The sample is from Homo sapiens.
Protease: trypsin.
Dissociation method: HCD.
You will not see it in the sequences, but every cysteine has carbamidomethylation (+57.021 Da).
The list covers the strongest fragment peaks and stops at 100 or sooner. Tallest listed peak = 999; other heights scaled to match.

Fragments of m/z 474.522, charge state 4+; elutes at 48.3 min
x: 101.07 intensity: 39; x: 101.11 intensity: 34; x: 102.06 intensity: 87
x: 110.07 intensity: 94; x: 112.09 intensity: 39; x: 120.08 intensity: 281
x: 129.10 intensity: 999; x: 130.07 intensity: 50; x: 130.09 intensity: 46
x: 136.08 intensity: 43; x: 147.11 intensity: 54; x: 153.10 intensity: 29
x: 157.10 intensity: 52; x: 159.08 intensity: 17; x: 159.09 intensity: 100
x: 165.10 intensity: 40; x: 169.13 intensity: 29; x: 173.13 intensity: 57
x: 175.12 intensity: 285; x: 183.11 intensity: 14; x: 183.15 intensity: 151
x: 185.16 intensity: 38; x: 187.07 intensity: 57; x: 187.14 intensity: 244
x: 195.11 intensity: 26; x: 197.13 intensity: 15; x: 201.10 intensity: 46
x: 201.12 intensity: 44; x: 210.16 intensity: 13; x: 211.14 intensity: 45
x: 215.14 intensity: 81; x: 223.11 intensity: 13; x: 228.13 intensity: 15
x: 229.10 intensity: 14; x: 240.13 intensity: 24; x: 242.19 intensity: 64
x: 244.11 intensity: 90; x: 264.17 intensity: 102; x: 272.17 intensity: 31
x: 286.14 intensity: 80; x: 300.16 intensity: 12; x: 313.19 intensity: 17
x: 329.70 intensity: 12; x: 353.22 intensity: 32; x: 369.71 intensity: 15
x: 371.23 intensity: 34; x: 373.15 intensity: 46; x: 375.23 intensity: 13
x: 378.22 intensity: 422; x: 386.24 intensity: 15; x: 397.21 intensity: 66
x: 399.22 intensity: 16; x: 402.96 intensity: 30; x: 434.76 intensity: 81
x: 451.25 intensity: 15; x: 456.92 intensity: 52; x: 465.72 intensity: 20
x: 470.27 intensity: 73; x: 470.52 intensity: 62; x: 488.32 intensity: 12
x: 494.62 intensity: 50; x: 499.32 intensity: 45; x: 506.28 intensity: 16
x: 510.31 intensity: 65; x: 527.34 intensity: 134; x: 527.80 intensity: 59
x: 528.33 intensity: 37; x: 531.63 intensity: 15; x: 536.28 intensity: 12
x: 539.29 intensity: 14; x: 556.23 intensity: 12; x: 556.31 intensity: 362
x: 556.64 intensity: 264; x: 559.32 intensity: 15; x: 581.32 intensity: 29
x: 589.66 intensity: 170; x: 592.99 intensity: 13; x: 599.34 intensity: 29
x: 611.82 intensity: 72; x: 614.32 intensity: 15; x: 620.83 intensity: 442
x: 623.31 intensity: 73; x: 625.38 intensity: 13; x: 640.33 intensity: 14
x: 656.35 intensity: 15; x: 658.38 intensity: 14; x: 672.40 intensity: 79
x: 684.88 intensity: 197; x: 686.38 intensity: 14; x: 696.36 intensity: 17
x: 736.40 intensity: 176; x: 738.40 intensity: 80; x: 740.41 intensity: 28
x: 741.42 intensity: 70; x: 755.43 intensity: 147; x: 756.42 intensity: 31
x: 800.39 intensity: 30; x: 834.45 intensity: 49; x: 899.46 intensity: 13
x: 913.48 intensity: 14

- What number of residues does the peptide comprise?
  Residues: 16.

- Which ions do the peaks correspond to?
  175.12,y1
527.34,y4
264.17,y4^2
658.38,y5
329.70,y5^2
755.43,y6
378.22,y6^2
434.76,y7^2
527.80,y8^2
556.31,y9^2
620.83,y10^2
741.42,y12^2
494.62,y12^3
834.45,y14^2
556.64,y14^3
589.66,y15^3
510.31,y4-NH3
738.40,y6-NH3
369.71,y6-NH3^2
611.82,y10-H2O^2
210.16,b2-H2O
211.14,b2-NH3
397.21,b4-NH3
101.11,a1
470.27,precursor-NH3^4
129.10,internal-VG-CO
157.10,internal-VG
159.08,internal-GE-CO
169.13,internal-PV-CO
187.07,internal-GE
197.13,internal-PV
201.10,internal-PM-CO
229.10,internal-PM
242.19,internal-IK
244.11,internal-GW
286.14,internal-VGE
300.16,internal-GEI
353.22,internal-EIK-H2O
371.23,internal-EIK
373.15,internal-EGW
399.22,internal-VGEI
581.32,internal-PMPVR
102.06,Imm-E
112.09,Imm-R-NH3
159.09,Imm-W
470.52,precursor-NH3^4 13C

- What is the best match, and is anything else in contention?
  1. KVGEIKEGWIPMPVRR [0.99]
Likely interfering peptide: FCTGTLDHISIR, 3+, precursor 473.91. Ions: y3 375.23, y4 488.32, y5 625.38, y6 740.41